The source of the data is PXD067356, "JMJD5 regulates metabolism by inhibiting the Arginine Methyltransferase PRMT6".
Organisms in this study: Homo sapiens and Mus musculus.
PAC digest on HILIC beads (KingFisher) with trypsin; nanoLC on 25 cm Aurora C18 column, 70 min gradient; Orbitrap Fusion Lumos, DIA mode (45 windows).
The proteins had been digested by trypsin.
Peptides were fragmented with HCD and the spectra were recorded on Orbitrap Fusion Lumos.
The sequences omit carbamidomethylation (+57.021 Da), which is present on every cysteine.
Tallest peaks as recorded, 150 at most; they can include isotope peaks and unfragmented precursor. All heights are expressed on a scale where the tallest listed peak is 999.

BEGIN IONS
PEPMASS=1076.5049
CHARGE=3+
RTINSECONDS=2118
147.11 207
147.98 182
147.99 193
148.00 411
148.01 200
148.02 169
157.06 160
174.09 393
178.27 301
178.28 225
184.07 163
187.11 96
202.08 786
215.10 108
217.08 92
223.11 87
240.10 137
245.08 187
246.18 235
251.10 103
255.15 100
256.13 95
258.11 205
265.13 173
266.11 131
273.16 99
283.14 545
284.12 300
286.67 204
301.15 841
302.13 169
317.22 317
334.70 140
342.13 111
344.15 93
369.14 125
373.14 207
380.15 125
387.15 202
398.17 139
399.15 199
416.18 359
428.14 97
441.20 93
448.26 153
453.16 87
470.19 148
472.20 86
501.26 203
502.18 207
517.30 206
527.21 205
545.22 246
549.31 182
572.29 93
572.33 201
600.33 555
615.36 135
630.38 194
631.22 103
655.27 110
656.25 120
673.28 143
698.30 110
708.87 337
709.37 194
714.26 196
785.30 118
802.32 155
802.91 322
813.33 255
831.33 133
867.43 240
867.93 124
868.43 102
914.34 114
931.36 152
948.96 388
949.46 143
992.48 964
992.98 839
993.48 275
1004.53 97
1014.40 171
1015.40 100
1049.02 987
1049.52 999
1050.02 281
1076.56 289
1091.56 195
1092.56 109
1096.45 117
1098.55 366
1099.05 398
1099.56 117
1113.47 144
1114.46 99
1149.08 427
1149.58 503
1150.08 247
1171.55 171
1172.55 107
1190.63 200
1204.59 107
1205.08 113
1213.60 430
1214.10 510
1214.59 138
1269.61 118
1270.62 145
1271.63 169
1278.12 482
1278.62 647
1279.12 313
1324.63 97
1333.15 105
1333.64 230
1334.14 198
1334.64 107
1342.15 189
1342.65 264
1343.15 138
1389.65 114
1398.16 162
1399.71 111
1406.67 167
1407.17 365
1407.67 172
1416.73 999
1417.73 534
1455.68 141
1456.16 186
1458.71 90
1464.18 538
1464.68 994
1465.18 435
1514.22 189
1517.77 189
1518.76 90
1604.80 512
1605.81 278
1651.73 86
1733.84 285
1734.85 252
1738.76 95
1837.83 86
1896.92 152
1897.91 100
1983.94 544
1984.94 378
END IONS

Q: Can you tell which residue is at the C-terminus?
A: Residue: lysine (K).

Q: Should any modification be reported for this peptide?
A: No modification to report.

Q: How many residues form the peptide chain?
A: 29 residues in total.

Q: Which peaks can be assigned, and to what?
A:
ion	m/z
y1+ +K	147.11
y2+ +V	246.18
y3+ +A	317.22
y4+ +M	448.26
y5+ +T	549.31
y9+	1004.53
y10+ +S	1091.56
y11+ +V	1190.63
y13+ +PE	1416.73
y13++	708.87
y14+ +T	1517.77
y15+ +S	1604.80
y15++	802.91
y16+ +E	1733.84
y16++	867.43
y17+ +Y	1896.92
y17++	948.96
y18+ +S	1983.94
y18++	992.48
y19++ +I	1049.02
y20++ +V	1098.55
y21++ +T	1149.08
y22++ +E	1213.60
y23++ +E	1278.12
y24++ +Q	1342.15
y25++ +E	1406.67
y26++ +D	1464.18
b2+ +NS	202.08
b3+ +V	301.15
b4+ +D	416.18
b5+ +E	545.22
b6+ +Q	673.28
b7+ +E	802.32
b8+ +E	931.36
y13-NH3+	1399.71
y22-H2O++	1204.59
y24-H2O++	1333.15
y24-NH3++	1333.64
y25-NH3++	1398.16
y26-NH3++	1455.68
b2-H2O+	184.07
b3-H2O+	283.14
b3-NH3+	284.12
b4-H2O+	398.17
b4-NH3+	399.15
b5-H2O+	527.21
b6-H2O+	655.27
b6-NH3+	656.25
b7-NH3+	785.30
b8-NH3+	914.34
b9-H2O+	1014.40
b10-H2O+	1113.47
a2+	174.09
a3+	273.16
internal-SV	187.11
internal-VD	215.10
internal-ES	217.08
internal-SY-CO	223.11
internal-EQ-H2O	240.10
internal-DE	245.08
internal-SY	251.10
internal-EQ	258.11
internal-SVD	302.13
internal-VDE	344.15
internal-EQE-H2O	369.14
internal-DEQ	373.14
internal-SYE	380.15
internal-EQE	387.15
internal-VDEQ	472.20
internal-DEQE	502.18
y13++ 13C	709.37
y16++ 13C	867.93
y16++ 13C2	868.43
y17++ 13C	949.46
y18++ 13C	992.98
y18++ 13C2	993.48
b9-H2O+ 13C	1015.40
y19++ 13C	1049.52
y19++ 13C2	1050.02
y10+ 13C	1092.56
y20++ 13C	1099.05
y20++ 13C2	1099.56
y21++ 13C	1149.58
y21++ 13C2	1150.08
y22-H2O++ 13C	1205.08
y22++ 13C	1214.10
y23++ 13C	1278.62
y23++ 13C2	1279.12
y24-NH3++ 13C	1334.14
y24-NH3++ 13C2	1334.64
y24++ 13C	1342.65
y24++ 13C2	1343.15
y25++ 13C	1407.17
y25++ 13C2	1407.67
y13+ 13C	1417.73
y26++ 13C	1464.68
y26++ 13C2	1465.18
y15+ 13C	1605.81
y16+ 13C	1734.85
y17+ 13C	1897.91
y18+ 13C	1984.94

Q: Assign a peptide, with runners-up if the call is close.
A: {"NSVDEQEETVISYESTPEVSRGNQTMAVK": 0.99}

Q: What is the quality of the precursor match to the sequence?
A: By calculation the m/z is 1076.5051, which means an error of -0.2 ppm.

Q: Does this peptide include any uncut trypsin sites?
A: Yes, 1; the enzyme did not cut after R21.

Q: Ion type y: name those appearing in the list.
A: y1, y2, y3, y4, y5, y9, y10, y11, y13, y14, y15, y16, y17, y18, y19, y20, y21, y22, y23, y24, y25 and y26.